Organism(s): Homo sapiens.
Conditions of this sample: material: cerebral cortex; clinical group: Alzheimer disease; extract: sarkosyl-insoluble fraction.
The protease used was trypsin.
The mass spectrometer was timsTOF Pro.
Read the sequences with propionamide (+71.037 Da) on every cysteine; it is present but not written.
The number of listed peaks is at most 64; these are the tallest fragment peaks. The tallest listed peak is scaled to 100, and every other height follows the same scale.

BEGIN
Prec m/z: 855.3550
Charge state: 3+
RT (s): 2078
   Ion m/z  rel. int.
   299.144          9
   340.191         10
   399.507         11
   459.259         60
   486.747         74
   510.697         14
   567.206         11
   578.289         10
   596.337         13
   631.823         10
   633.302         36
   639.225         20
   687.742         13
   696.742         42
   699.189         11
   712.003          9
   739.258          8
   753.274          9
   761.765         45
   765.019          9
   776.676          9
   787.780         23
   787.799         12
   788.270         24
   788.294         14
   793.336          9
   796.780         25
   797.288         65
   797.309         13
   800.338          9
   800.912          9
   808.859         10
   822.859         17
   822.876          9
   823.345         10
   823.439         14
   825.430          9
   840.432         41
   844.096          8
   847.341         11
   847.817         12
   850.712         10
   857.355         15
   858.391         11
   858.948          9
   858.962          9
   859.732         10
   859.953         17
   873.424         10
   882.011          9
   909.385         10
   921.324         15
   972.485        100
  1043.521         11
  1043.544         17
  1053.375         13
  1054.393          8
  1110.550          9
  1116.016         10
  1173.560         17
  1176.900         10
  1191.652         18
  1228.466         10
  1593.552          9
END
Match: CDGERDCPDGSDEAPEICPQSK [90%]
PTMs: only the fixed ones
Elemental formula: C100H158N30O43S3
Calculated mass: 2563.0261 Da
Share of listed intensity explained: 42%
Cleavages seen: 9 of 21
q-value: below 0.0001
Protein: Prolow-density lipoprotein receptor-related protein 1 (LRP1, Q07954)
Protein positions: 47-68
Species: Homo sapiens
Residues whose order the peaks leave open: C1-D6, P8-D9, G10-S11, P15-I17, P19-K22
Ion assignments: {"y8": 972.485, "y8 2+": 486.747, "y4": 459.259, "b12 2+": 696.742, "y5": 633.302, "b14 2+": 796.780, "b14-NH3 2+": 788.270, "b14-H2O 2+": 787.780, "b11 2+": 639.225, "b7": 921.324, "b12-H2O 2+": 687.742, "b9 2+": 567.206, "y7-NH3": 858.391, "y9": 1043.521, "y16 2+": 909.385}